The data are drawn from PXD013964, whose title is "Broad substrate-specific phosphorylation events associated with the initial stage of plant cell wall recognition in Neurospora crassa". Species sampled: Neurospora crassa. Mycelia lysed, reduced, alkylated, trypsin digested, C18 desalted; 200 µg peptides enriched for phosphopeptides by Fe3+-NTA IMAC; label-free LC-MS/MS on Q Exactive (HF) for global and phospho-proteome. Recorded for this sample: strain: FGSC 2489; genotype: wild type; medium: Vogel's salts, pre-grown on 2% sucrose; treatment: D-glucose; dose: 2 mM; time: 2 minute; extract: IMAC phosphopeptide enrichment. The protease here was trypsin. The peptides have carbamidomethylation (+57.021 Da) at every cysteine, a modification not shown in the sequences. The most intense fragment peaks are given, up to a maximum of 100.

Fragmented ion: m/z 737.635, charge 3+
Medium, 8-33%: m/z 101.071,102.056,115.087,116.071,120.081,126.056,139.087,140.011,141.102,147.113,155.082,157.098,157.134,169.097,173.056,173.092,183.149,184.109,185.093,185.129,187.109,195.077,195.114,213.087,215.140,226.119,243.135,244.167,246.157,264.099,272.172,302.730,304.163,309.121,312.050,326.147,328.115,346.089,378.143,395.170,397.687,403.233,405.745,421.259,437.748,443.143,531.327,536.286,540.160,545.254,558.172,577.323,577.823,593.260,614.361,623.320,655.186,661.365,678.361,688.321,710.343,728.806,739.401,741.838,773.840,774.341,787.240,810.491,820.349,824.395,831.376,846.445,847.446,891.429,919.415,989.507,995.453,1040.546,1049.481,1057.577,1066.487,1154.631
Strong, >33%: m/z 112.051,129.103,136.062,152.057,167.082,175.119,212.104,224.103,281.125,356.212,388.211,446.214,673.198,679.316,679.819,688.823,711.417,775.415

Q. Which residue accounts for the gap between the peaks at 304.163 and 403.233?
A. The two peaks differ by 99.070; this matches valine (V), residue mass 99.068.

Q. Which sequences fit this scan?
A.
1. ATS(ph)PNNPDDDDDVPM(ox)KVER (prob. 95%)

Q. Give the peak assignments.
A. 711.417 = y6-CH4SO, 388.211 = y6^2+, 175.119 = y1, 775.415 = y6, 356.212 = y6-CH4SO^2+, 741.838 = y13-CH4SO^2+, 531.327 = y4, 774.341 = y13^2+ isotope, 437.748 = y7^2+, 773.840 = y13^2+, 155.082 = b2-H2O, 173.092 = b2, 403.233 = y3, 678.361 = y5, 304.163 = y2, 810.491 = y7-CH4SO, 614.361 = y5-CH4SO, 405.745 = y7-CH4SO^2+, 102.056 = imm E, 1040.546 = y9-CH4SO, 989.507 = y8

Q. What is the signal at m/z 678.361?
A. m/z 678.361 = y5; the last 5 residues (MKVER), charge 1+.